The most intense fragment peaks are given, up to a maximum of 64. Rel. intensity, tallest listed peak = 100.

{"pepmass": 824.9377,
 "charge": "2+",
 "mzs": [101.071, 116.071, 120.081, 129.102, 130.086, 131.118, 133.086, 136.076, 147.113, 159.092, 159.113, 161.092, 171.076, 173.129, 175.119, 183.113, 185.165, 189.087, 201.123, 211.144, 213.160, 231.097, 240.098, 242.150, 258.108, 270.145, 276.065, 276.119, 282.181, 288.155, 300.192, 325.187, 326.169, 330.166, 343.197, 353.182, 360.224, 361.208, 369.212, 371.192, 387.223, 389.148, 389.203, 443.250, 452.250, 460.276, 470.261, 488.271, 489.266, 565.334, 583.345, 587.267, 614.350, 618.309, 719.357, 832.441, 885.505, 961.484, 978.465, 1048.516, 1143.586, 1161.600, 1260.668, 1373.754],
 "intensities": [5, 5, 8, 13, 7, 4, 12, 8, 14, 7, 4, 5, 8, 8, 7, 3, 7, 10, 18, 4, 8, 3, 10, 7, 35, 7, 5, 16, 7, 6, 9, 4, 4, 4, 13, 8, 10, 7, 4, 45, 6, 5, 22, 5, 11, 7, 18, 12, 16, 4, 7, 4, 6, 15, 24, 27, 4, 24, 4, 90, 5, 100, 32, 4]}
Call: TSSLVLSEITEENVK - 0.99
Formula: C70H121N17O28; Error: +2.5 ppm; Explained intensity: 83%; Residues the ladder does not order: T1-S2, N13-V14
What each peak is: 129.102 -> y_1-H2O+; 130.086 -> y_1-NH3+; 147.113 -> y_1+; 161.092 -> a_2+; 171.076 -> b_2-H2O+; 173.129 -> internal SL-CO; 183.113 -> internal SL-H2O; 185.165 -> internal LV-CO; 189.087 -> b_2+; 201.123 -> internal SL; 213.160 -> internal LV; 231.097 -> internal TE; 258.108 -> b_3-H2O+; 270.145 -> internal SSL-H2O; 276.119 -> b_3+; 282.181 -> internal SLV-H2O; 288.155 -> internal SSL; 300.192 -> internal SLV; 330.166 -> internal LSE; 343.197 -> y_3-NH3+; 360.224 -> y_3+; 361.208 -> a_4+; 371.192 -> b_4-H2O+; 387.223 -> internal SSLV; 389.203 -> b_4+; 443.250 -> internal LSEI; 460.276 -> a_5+; 470.261 -> b_5-H2O+; 488.271 -> b_5+; 489.266 -> y_4+; 583.345 -> b_6-H2O+; 618.309 -> y_5+; 719.357 -> y_6+; 832.441 -> y_7+; 961.484 -> y_8+; 1048.516 -> y_9+; 1143.586 -> y_10-H2O+; 1161.600 -> y_10+; 1260.668 -> y_11+; 1373.754 -> y_12+

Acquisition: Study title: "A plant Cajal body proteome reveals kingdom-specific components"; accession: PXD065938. In terms of species, the sample is from Nicotiana benthamiana. Experimental condition: material: leaf; extract: streptavidin-enriched biotinylated proteins; treatment: biotin labelling; method: Q Exactive HF, top7; pooled peak list. Digestion was done with trypsin. Processing: isotope clusters collapsed and converted to charge 1; other peaks left as measured.